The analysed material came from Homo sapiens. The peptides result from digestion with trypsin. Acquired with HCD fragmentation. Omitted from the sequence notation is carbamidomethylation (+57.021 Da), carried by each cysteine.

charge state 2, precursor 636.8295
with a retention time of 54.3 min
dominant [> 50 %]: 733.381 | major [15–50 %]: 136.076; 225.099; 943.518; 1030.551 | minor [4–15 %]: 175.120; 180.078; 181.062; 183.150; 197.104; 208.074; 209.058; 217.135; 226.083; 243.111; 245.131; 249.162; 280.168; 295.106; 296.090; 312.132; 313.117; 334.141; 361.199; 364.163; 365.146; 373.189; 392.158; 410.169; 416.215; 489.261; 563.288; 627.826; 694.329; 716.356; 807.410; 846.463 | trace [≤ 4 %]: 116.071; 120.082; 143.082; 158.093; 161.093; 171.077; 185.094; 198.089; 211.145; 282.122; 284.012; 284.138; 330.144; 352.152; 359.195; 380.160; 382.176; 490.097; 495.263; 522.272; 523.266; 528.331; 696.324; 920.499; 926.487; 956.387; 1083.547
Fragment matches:
- y1+ +R, 175.120
- y2+ +W, 361.199
- y3+ +Q, 489.261
- y5+ +PF, 733.381
- y6+ +L, 846.463
- y7+ +P, 943.518
- y8+ +S, 1030.551
- b2+ +QN, 243.111
- b3+ +S, 330.144
- y1-NH3+, 158.093
- y5-NH3+, 716.356
- y7-NH3+, 926.487
- b2-H2O+, 225.099
- b2-NH3+, 226.083
- b3-H2O+, 312.132
- b3-NH3+, 313.117
- b4-NH3+, 410.169
- b5-H2O+, 522.272
- precursor-H2O++, 627.826
- PL-CO internal, 183.150
- SP internal, 185.094
- PL internal, 211.145
- PF-CO internal, 217.135
- PF internal, 245.131
- PFQ internal, 373.189
- F immonium, 120.082
Proposed sequence: QNSPLPFQWR, 0.99
Modified residues: none
Chemical formula: C59H85N17O15
Mass error: +2.6 ppm
Share of listed intensity explained: 65%
Backbone bonds with an ion: 7 of 9
Organism: Homo sapiens
Observed mass: 1271.644 Da